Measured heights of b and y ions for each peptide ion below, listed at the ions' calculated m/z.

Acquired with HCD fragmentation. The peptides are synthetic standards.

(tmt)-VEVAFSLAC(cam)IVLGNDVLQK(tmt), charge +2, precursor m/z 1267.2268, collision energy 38
329.239; 36% (b1)
376.276; 60% (y1)
458.281; 100% (b2)
504.334; 37% (y2)
557.350; 70% (b3)
617.418; 34% (y3)
628.387; 93% (b4)
716.487; 30% (y4)
775.455; 51% (b5)
831.514; 14% (y5)
862.487; 55% (b6)
945.557; 9% (y6)
975.571; 23% (b7)
1002.578; 34% (y7)
1046.608; 35% (b8)
1115.662; 40% (y8)
1206.639; 32% (b9)
1214.731; 18% (y9)
1319.723; 16% (b10)
1327.815; 5% (y10)
1418.792; 14% (b11)
1487.845; 12% (y11)
1531.876; 7% (b12)
1558.882; 4% (y12)
1671.967; 4% (y13)

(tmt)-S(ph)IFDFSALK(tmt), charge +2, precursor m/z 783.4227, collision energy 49
376.276; 100% (y1)
397.169; 26% (b1)
489.360; 40% (y2)
560.397; 16% (y3)
647.429; 19% (y4)
794.497; 13% (y5)
909.524; 11% (y6)

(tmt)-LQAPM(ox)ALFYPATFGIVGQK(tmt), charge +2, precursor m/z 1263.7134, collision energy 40
343.254; 50% (b1)
376.276; 34% (y1)
471.313; 100% (b2)
504.334; 12% (y2)
542.350; 63% (b3)
561.356; 63% (y3)
639.403; 6% (b4)
660.424; 41% (y4)
773.508; 7% (y5)
786.438; 4% (b5)
830.530; 27% (y6)
857.475; 9% (b6)
970.559; 10% (b7)
977.598; 15% (y7)
1078.646; 12% (y8)
1117.628; 10% (b8)
1149.683; 5% (y9)
1246.736; 53% (y10)
1280.691; 5% (b9)
1409.799; 13% (y11)
1556.867; 7% (y12)
1669.952; 3% (y13)

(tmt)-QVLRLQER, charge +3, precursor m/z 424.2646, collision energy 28
175.119; 100% (y1)
273.156; 5% (y4(2+))
304.162; 13% (y2)
358.229; 49% (b1)
363.745; 42% (b4(2+))
407.748; 7% (y6(2+))
420.287; 7% (b5(2+))
432.220; 35% (y3)
457.297; 81% (b2)
484.316; 23% (b6(2+))
545.304; 45% (y4)
548.837; 70% (b7(2+))
570.381; 16% (b3)

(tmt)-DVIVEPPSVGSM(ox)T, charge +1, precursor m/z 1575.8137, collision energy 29
345.197; 4% (b1)
411.154; 1% (y4)
444.266; 10% (b2)
510.223; 2% (y5)
557.350; 20% (b3)
597.255; 1% (y6)
656.418; 28% (b4)
694.308; 4% (y7)
785.461; 96% (b5)
791.360; 100% (y8)
882.513; 12% (b6)
920.403; 4% (y9)
1066.598; 4% (b8)
1165.667; 9% (b9)
1222.688; 2% (b10)
1309.720; 2% (b11)
1456.755; 2% (b12)

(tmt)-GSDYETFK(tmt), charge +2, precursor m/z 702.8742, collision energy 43
287.192; 20% (b1)
374.224; 13% (b2)
376.276; 38% (y1)
489.251; 100% (b3)
523.344; 18% (y2)
652.314; 14% (b4)
781.357; 26% (b5)
882.404; 10% (b6)
916.498; 8% (y5)
1029.473; 2% (b7)
1031.525; 1% (y6)

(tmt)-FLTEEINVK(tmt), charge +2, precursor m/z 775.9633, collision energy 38
376.276; 85% (y1)
377.239; 100% (b1)
475.344; 36% (y2)
490.323; 59% (b2)
531.306; 6% (y7(2+))
589.387; 60% (y3)
591.370; 30% (b3)
702.471; 38% (y4)
720.413; 42% (b4)
831.514; 27% (y5)
849.456; 84% (b5)
960.556; 27% (y6)
962.540; 38% (b6)
1061.604; 40% (y7)
1076.583; 44% (b7)
1174.688; 31% (y8)
1175.651; 24% (b8)

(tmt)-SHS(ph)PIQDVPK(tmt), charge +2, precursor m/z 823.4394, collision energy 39
317.202; 24% (b1)
376.276; 22% (y1)
454.261; 12% (b2)
473.328; 100% (y2)
572.397; 31% (y3)
687.424; 7% (y4)
815.482; 7% (y5)
1025.619; 15% (y7)
1074.482; 2% (b7)

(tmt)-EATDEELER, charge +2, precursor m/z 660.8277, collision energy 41
175.119; 100% (y1)
304.162; 8% (y2)
359.213; 37% (b1)
417.246; 32% (y3)
430.250; 21% (b2)
531.298; 16% (b3)
546.288; 25% (y4)
646.325; 88% (b4)
675.331; 71% (y5)
775.367; 52% (b5)
790.358; 8% (y6)
891.405; 11% (y7)
904.410; 76% (b6)
962.443; 32% (y8)
1017.494; 13% (b7)
1146.536; 17% (b8)

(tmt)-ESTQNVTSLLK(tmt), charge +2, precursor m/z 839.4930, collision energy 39
359.213; 60% (b1)
376.276; 100% (y1)
446.245; 34% (b2)
489.360; 51% (y2)
547.292; 28% (b3)
602.444; 23% (y3)
675.351; 37% (b4)
689.476; 34% (y4)
789.394; 76% (b5)
790.524; 46% (y5)
888.462; 42% (b6)
989.510; 22% (b7)
1003.635; 15% (y7)
1076.542; 18% (b8)
1131.693; 6% (y8)
1189.626; 13% (b9)
1232.741; 5% (y9)
1302.710; 13% (b10)
1319.773; 11% (y10)

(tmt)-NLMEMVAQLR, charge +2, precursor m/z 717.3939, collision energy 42
175.119; 56% (y1)
288.203; 9% (y2)
344.213; 56% (b1)
416.262; 6% (y3)
457.297; 27% (b2)
487.299; 10% (y4)
586.367; 15% (y5)
588.338; 22% (b3)
717.380; 100% (b4)
846.450; 8% (y7)
848.421; 42% (b5)
947.489; 14% (b6)
977.491; 11% (y8)
1018.526; 11% (b7)
1090.575; 7% (y9)
1146.585; 3% (b8)

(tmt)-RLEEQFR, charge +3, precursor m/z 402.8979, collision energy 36
161.597; 1% (y2(2+))
175.119; 100% (y1)
193.639; 42% (b1(2+))
250.181; 4% (b2(2+))
314.703; 39% (b3(2+))
322.187; 55% (y2)
379.224; 64% (b4(2+))
386.271; 5% (b1)
443.253; 72% (b5(2+))
450.246; 65% (y3)
499.355; 2% (b2)
516.787; 23% (b6(2+))
579.289; 58% (y4)
628.398; 4% (b3)
708.331; 27% (y5)
757.441; 14% (b4)
821.415; 28% (y6)
885.499; 9% (b5)

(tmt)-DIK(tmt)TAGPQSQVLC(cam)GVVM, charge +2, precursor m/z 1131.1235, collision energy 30
249.127; 3% (y2)
345.197; 8% (b1)
458.281; 3% (b2)
565.247; 4% (y5)
635.382; 7% (b8(2+))
678.331; 4% (y6)
678.898; 5% (b9(2+))
742.927; 49% (b10(2+))
792.461; 77% (b11(2+))
815.539; 5% (b3)
849.004; 62% (b12(2+))
916.587; 4% (b4)
929.019; 35% (b13(2+))
957.530; 73% (b14(2+))
987.624; 8% (b5)
1007.064; 100% (b15(2+))
1044.645; 7% (b6)
1056.598; 53% (b16(2+))
1269.757; 5% (b8)
1356.789; 1% (b9)
1484.847; 7% (b10)
1583.916; 7% (b11)
1697.000; 5% (b12)

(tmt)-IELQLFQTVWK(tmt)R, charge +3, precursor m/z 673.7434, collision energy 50
175.119; 34% (y1)
343.254; 37% (b1)
472.297; 100% (b2)
532.377; 4% (y2)
585.381; 54% (b3)
713.440; 66% (b4)
718.456; 4% (y3)
817.525; 3% (y4)
826.524; 17% (b5)
918.572; 4% (y5)
973.592; 5% (b6)
1046.631; 4% (y6)
1101.651; 1% (b7)
1193.699; 4% (y7)
1306.783; 2% (y8)